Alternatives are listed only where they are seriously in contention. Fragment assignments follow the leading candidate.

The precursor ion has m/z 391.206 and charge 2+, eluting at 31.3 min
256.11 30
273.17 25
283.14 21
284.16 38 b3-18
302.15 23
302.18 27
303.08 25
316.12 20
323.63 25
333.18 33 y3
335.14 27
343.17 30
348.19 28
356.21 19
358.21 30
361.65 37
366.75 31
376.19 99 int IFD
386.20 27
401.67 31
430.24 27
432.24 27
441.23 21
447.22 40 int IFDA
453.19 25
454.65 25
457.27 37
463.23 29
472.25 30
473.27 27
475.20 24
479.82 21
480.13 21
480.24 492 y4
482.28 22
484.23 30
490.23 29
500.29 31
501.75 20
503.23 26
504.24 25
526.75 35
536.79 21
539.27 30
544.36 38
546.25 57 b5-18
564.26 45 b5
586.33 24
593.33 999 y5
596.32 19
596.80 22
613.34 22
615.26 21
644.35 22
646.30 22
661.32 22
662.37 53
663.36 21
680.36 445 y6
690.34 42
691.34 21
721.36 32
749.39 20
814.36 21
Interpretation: TSIFDAK [fairly high]
Modified residues: none; Elemental formula: C35H56N8O12; Calculated monoisotopic mass: 780.4018 Da; Protein's organism: Phocaeicola dorei; Order not fixed by the main ion series: A6-K7

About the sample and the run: Organism of origin: Phocaeicola dorei CL02T00C15. The sample: strain: CL02T00C15; medium: SAB+ broth. The enzyme used for digestion was trypsin. Spectra were acquired on timsTOF Pro.